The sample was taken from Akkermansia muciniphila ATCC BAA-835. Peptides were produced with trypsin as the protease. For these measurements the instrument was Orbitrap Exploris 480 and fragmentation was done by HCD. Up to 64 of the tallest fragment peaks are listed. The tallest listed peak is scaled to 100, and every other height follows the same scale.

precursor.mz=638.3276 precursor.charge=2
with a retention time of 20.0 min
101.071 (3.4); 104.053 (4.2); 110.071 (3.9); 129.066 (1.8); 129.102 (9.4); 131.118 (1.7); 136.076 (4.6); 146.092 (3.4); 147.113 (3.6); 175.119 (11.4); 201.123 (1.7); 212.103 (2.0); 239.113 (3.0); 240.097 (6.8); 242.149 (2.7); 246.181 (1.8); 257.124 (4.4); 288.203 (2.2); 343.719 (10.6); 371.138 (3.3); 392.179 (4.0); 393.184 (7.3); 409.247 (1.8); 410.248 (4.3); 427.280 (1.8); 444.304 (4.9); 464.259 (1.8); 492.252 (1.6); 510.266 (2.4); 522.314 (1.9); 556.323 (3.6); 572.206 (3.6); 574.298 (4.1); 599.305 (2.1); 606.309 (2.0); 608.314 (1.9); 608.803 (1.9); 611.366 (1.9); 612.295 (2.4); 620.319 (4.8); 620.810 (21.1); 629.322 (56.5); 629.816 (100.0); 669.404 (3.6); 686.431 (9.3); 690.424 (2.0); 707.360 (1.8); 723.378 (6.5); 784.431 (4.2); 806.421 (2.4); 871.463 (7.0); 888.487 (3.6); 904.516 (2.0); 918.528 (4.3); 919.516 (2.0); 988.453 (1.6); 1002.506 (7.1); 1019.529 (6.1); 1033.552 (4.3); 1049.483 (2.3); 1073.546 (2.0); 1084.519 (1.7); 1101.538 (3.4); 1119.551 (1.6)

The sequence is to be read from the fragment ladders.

The 2+ precursor ion, m/z 638.3276, has neutral mass 1274.641 Da.

y series from the C-terminal end, starting value H2O + H+ (19.018):
y1 175.119: +156.101 = R
y2 288.203: +113.084 = L/I
y3 444.304: +156.101 = R
y5 686.431: +242.127 = a mass that would fit E + L/I, or K + N
y7 888.487: +202.056 = a mass that would fit D + S
y8 1019.529: +131.042 = M
Intact peptide (MH+) less the final y ion: 256.12 = possibly Q + Q

b series, read from the N-terminus, beginning at a proton (1.007):
b2 257.124: +256.117 = possibly Q + Q
b ion 988.453: +731.329 = an open gap
b ion 1101.538: +113.085 = L/I
From the final b ion to the whole peptide (MH+ minus water): 156.10 = R

The steps fix <256.117>M<202.056><242.127>RLR, where a mass stands for residues that they leave open. L is written for L/I.

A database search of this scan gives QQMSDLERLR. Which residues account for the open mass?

256.117: QQ, 256.117 by calculation
202.056: SD, 202.059 by calculation
242.127: LE, 242.127 by calculation
Peptide mass: 1274.640 Da (calculated).

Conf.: 99%
Fragment assignments: 175.119 y1, 288.203 y2, 444.304 y3, 686.431 y5, 343.719 y5²⁺, 888.487 y7, 1019.529 y8, 510.266 y8²⁺, 574.298 y9²⁺, 257.124 b2, 988.453 b8, 1101.538 b9, 427.280 y3-NH3, 556.323 y4-NH3, 669.404 y5-NH3, 784.431 y6-NH3, 871.463 y7-NH3, 1002.506 y8-NH3, 239.113 b2-H2O, 240.097 b2-NH3, 371.138 b3-NH3, 101.071 a1, 1073.546 a9, 629.322 precursor-H2O²⁺, 629.816 precursor-NH3²⁺, 104.053 Imm-M
Looks chimeric with: VGSILVTPSSTSK [z=2] - 147.113 y1, 606.309 y6, 707.360 y7, 806.421 y8, 919.516 y9